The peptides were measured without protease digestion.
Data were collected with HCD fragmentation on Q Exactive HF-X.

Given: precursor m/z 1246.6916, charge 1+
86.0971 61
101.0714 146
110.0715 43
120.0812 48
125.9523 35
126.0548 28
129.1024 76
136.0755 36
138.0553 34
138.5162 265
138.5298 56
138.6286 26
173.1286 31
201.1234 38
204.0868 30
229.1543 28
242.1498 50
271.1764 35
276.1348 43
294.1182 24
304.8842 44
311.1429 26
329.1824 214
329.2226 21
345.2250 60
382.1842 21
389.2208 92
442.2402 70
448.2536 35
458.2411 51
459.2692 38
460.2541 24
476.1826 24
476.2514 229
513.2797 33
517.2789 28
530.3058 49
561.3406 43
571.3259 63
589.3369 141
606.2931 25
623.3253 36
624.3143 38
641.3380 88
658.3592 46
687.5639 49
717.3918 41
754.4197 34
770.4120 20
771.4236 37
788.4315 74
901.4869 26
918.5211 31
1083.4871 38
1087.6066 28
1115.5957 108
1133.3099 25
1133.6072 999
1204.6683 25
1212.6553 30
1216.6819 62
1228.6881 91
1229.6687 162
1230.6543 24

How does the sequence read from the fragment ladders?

Converting the precursor at m/z 1246.6916 (1+) to neutral mass gives 1245.684 Da.

Reading the y ions from the C-terminus, with water plus a proton (19.018) as the start:
y? 345.2250: +326.2072 = an unread stretch
y? 459.2692: +114.0442 = N
y? 530.3058: +71.0366 = A
y? 658.3592: +128.0534 = Q
y? 918.5211: +260.1619 = possibly F + L/I (order not shown)
The gap from the last y ion to the whole peptide (MH+) is 328.17, which corresponds to an unread stretch

The b series goes from the N-terminus, and its starting value is a proton (1.007):
b2 201.1234: +200.1161 = possibly L/I + S, or T + V (order not shown)
b3 329.1824: +128.0590 = Q
b4 476.2514: +147.0690 = F
b5 589.3369: +113.0855 = L/I
b6 717.3918: +128.0549 = Q
b7 788.4315: +71.0397 = A
b? 1115.5957: +327.1642 = an unread stretch
Gap between the last b ion and the whole peptide (MH+, less water): 113.09 = L/I

Across the two ladders, b 1115.5957 to the complement of y 345.2250: 213.12 = possibly G + R, or N + V (order not shown)

From these steps alone: (200.1161 Da)QFLQAN(213.12 Da)L. I and L are not distinguished.

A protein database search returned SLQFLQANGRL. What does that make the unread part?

200.1161: SL, 200.116 by calculation
213.12: GR, 213.123 by calculation
Total: 1245.683 Da calculated, 1245.684 Da from the precursor.

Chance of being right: 99%
Matched peaks:
* 86.0971 = imm. L/I
* 101.0714 = imm. Q
* 120.0812 = imm. F
* 173.1286 = a2
* 201.1234 = b2
* 329.1824 = b3
* 345.2250 = y3
* 389.2208 = int. LQF
* 448.2536 = a4
* 459.2692 = y4
* 460.2541 = int. FLQA
* 476.2514 = b4
* 513.2797 = y5-NH3
* 517.2789 = int. QFLQ
* 530.3058 = y5
* 561.3406 = a5
* 571.3259 = b5-H2O
* 589.3369 = b5
* 641.3380 = y6-NH3
* 658.3592 = y6
* 717.3918 = b6
* 754.4197 = y7-NH3
* 770.4120 = b7-H2O
* 788.4315 = b7
* 901.4869 = y8-NH3
* 918.5211 = y8
* 1087.6066 = a10
* 1115.5957 = b10
* 1228.6881 = parent-H2O
* 1229.6687 = parent-NH3